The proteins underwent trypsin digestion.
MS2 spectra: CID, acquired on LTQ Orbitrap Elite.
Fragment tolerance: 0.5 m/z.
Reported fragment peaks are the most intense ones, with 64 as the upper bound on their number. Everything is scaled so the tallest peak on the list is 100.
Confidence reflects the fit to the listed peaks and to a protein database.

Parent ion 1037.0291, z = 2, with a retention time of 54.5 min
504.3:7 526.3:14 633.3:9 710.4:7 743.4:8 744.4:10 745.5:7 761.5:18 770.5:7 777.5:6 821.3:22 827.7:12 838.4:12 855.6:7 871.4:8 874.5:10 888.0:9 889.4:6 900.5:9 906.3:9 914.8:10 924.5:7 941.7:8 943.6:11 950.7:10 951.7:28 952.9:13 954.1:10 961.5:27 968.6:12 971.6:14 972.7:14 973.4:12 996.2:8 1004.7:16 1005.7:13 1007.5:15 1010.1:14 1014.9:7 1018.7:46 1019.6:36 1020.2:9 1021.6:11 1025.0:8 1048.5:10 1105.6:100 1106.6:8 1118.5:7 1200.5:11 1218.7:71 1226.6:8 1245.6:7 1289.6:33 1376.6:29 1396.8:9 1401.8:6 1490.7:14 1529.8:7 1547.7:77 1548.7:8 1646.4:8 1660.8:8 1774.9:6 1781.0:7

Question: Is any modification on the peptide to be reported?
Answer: No.

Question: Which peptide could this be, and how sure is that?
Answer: INANIGNSALGSSIQEEVEK 0.99

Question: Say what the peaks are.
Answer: 504.3 -> y4, 526.3 -> b5, 633.3 -> y5, 743.4 -> y6-H2O, 744.4 -> y6-NH3, 761.5 -> y6, 838.4 -> b9-NH3, 855.6 -> b9, 874.5 -> y7, 888.0 -> y17^2, 943.6 -> y8-H2O, 961.5 -> y8, 968.6 -> b10, 971.6 -> y19-H2O^2, 1007.5 -> b11-H2O, 1048.5 -> y9, 1105.6 -> y10, 1106.6 -> y10+i, 1218.7 -> y11, 1289.6 -> y12, 1376.6 -> y13, 1490.7 -> y14, 1529.8 -> y15-H2O, 1547.7 -> y15, 1548.7 -> y15+i, 1660.8 -> y16, 1774.9 -> y17, 1781.0 -> b18-NH3

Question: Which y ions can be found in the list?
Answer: y4, y5, y6, y7, y8, y9, y10, y11, y12, y13, y14, y15, y16 and y17.

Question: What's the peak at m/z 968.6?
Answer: Peak m/z 968.6 -> b10: the first 10 residues (INANIGNSAL), charge 1+.